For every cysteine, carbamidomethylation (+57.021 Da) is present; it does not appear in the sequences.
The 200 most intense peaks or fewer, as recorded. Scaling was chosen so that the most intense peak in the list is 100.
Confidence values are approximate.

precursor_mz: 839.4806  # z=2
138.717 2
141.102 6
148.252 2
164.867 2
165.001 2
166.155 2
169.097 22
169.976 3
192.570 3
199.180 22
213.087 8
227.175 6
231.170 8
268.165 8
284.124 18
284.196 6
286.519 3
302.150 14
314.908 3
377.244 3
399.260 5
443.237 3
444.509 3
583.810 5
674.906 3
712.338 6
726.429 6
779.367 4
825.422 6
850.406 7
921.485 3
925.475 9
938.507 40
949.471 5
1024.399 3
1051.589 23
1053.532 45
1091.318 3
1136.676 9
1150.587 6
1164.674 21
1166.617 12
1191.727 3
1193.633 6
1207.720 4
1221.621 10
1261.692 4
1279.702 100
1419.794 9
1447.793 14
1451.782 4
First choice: IIGATNRPDIIDPAVL
Confidence: confident
Next best: n/a
Modified residues: none | Elemental formula: C75H128N20O23 | Theoretical neutral mass: 1676.9461 Da | Intensity explained: 66% | Bond coverage: 8 of 15 | Precursor neutral mass: 1676.947 Da | Order not fixed by the main ion series: A4-R7, P8-D9, P13-A14, V15-L16
Assigned peaks: [(141.102, "int PA-CO"), (169.097, "int PA"), (199.180, "a2"), (213.087, "int PD"), (227.175, "b2"), (231.170, "y2"), (268.165, "int PAV"), (284.124, "int DPA"), (284.196, "b3"), (399.260, "y4"), (443.237, "int ATNR"), (726.429, "b7"), (921.485, "b9-NH3"), (938.507, "b9"), (1051.589, "b10"), (1136.676, "a11"), (1164.674, "b11"), (1261.692, "b12-H2O"), (1279.702, "b12"), (1419.794, "a14"), (1447.793, "b14"), (1451.782, "y14")]

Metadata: Taxon: Caenorhabditis elegans. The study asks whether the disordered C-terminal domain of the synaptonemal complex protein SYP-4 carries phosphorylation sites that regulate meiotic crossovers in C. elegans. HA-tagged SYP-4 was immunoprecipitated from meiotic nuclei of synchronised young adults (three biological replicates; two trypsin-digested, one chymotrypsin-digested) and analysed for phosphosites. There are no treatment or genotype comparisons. The sample: strain: syp-4::ha(ie29); gfp::cosa-1(meIs8); genotype: HA-tagged SYP-4, GFP-tagged COSA-1; material: meiotic nuclei from germline; time: young adult (48 hours after L1); medium: peptone-enriched nematode growth medium with E. coli OP50; treatment: bait: anti-HA antibody (SYP-4::HA); extract: anti-HA immunoprecipitation, in-gel digestion. Protease: chymotrypsin.